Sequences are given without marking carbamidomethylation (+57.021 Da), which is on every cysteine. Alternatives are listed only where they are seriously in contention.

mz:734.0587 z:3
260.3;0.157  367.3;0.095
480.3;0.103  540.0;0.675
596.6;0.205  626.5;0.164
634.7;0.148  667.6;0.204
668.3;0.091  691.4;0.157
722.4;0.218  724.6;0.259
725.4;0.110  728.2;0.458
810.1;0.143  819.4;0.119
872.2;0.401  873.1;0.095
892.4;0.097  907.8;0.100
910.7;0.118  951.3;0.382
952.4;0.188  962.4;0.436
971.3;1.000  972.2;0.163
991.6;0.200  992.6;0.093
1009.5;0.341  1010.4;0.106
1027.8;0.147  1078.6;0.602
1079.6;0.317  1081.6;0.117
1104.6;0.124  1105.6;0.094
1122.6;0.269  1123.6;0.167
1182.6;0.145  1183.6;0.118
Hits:
* EAVSAHDSLVLPELLNHDIK	probable
Formula: C97H158N26O32; Mass error: +0.3 ppm; Share of listed intensity explained: 74%; Bonds covered: 9 of 19; Observed mass: 2199.154 Da; Residues the ladder does not order: H6-V10, P12-L15, N16-D18, I19-K20
Fragment matches: 260.3 is y_2, 626.5 is y_5, 1078.6 is y_9, 540.0 is y_9^2+, 596.6 is y_10^2+, 872.2 is y_15^2+, 907.8 is y_16^2+, 951.3 is y_17^2+, 634.7 is y_17^3+, 667.6 is y_18^3+, 691.4 is y_19^3+, 1009.5 is b_10, 1122.6 is b_11, 971.3 is b_18^2+, 892.4 is b_9-H2O, 1104.6 is b_11-H2O, 722.4 is y_6-NH3 or b_14-H2O^2+, 991.6 is b_10-H2O or y_18-H2O^2+, 1027.8 is b_19^2+ or y_19-NH3^2+, 728.2 is p-H2O^3+, 1010.4 is b_10 M+1, 1079.6 is y_9 M+1, 1105.6 is b_11-H2O M+1, 1123.6 is b_11 M+1

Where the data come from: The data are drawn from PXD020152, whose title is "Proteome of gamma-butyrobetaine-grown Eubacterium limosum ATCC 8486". The sample material stems from Eubacterium limosum. Sample details: strain: ATCC 8486; genome: CP019962.1; material: cells; treatment: gamma-butyrobetaine as growth substrate; dose: 50 mM; medium: defined anaerobic low salt medium. Digest: trypsin. Analysis was carried out on Orbitrap Fusion. Fragment m/z values are accurate only to about 0.5.